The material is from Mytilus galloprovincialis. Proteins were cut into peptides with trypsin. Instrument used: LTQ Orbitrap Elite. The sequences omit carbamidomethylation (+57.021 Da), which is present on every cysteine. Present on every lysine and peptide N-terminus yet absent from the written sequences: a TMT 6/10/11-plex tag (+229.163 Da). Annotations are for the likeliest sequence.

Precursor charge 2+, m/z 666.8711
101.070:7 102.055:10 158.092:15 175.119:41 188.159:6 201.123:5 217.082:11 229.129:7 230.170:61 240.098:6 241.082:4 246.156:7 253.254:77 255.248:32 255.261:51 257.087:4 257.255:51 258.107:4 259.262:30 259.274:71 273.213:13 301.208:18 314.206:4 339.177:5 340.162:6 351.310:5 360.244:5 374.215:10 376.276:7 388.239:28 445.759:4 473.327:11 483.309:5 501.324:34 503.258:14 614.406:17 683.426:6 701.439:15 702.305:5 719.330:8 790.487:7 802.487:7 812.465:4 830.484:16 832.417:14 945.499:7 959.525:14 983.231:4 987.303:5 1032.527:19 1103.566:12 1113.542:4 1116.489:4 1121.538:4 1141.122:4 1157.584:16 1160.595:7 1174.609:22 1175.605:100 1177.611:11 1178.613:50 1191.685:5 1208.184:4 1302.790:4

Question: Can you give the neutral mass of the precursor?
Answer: 1331.728 Da, the result of (m/z minus 1.00728) times 2.

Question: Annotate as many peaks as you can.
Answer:
- immonium Q, 101.070
- immonium E, 102.055
- y1-NH3, 158.092
- y1, 175.119
- y2-NH3, 229.129
- intact tag, 230.170
- y2, 246.156
- a1, 273.213
- b1, 301.208
- internal SII, 314.206
- a2, 360.244
- y3, 374.215
- b2, 388.239
- a3, 473.327
- b3-H2O, 483.309
- b3, 501.324
- y4, 503.258
- b4, 614.406
- b5-H2O, 683.426
- b5, 701.439
- y6-NH3, 702.305
- y6, 719.330
- a6, 802.487
- b6-H2O, 812.465
- b6, 830.484
- y7, 832.417
- y8, 945.499
- b7, 959.525
- y9, 1032.527

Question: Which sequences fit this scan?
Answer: ASIISEEQAR (near certain)

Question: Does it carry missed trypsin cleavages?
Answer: The peptide contains none.

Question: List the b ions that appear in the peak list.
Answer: b1, b2, b3, b4, b5, b6 and b7.

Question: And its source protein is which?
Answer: Signal transducer and activator of transcription 5B (MGAL_10B092482, A0A8B6EWX1), residues 480 to 489.